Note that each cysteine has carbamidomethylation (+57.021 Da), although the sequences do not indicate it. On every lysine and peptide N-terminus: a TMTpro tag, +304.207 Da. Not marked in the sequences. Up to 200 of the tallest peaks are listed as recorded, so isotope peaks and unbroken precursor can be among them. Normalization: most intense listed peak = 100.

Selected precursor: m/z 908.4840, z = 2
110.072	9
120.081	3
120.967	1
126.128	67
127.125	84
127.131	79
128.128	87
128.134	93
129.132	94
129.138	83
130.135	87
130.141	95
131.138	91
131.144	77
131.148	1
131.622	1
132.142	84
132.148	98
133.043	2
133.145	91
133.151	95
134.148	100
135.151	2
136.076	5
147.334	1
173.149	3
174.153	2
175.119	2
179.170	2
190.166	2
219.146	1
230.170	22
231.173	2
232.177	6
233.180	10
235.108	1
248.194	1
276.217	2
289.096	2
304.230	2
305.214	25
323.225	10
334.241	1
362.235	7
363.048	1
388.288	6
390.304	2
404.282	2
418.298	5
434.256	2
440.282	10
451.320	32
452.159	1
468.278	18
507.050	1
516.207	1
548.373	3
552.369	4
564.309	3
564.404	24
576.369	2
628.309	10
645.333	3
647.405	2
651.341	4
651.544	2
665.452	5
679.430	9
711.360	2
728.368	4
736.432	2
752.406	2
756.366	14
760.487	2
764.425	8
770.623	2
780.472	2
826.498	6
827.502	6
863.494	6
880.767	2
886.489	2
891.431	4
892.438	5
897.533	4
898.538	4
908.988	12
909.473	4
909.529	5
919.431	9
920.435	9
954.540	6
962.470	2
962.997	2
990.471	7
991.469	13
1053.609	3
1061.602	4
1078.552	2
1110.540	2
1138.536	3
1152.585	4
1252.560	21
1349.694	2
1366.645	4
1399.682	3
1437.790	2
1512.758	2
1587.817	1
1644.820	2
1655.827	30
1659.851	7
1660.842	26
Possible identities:
#1 YCQYAFDLK (confidence 0.99)
Calculated monoisotopic mass: 1814.9522 Da
Mass error: +0.7 ppm
Share of listed intensity explained: 84%
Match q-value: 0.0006
Marked peaks:
y1 451.320
y2 564.404
y3 679.430
y4 826.498
y5 897.533
b1 468.278
b2 628.309
b3 756.366
b4 919.431
b5 990.471
b7 1252.560
a1 440.282
a3 728.368
a4 891.431
a5 962.470
CQY internal 452.159
immonium F 120.081
immonium C(cam) 133.043
immonium Y 136.076
tag ion 305.214
tag reporter 126.128
tag reporter 127.125
tag reporter 127.131
tag reporter 128.128
tag reporter 128.134
tag reporter 129.132
tag reporter 129.138
tag reporter 130.135
tag reporter 130.141
tag reporter 131.138
tag reporter 131.144
tag reporter 131.148
tag reporter 132.142
tag reporter 132.148
tag reporter 133.145
tag reporter 133.151
tag reporter 134.148
tag reporter 135.151
y5 13C 898.538
b4 13C 920.435

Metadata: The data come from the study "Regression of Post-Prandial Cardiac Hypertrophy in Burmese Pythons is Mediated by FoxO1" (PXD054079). Organism: Python bivittatus. Experimental condition: material: heart ventricle tissue; mixed: pooled feeding timepoints (TMT multiplex). Proteins were cut into peptides with trypsin. The experiment used Q Exactive HF-X as its mass spectrometer. The peak lists were processed by MaxQuant, which moves fragments of known charge to their 1+ m/z.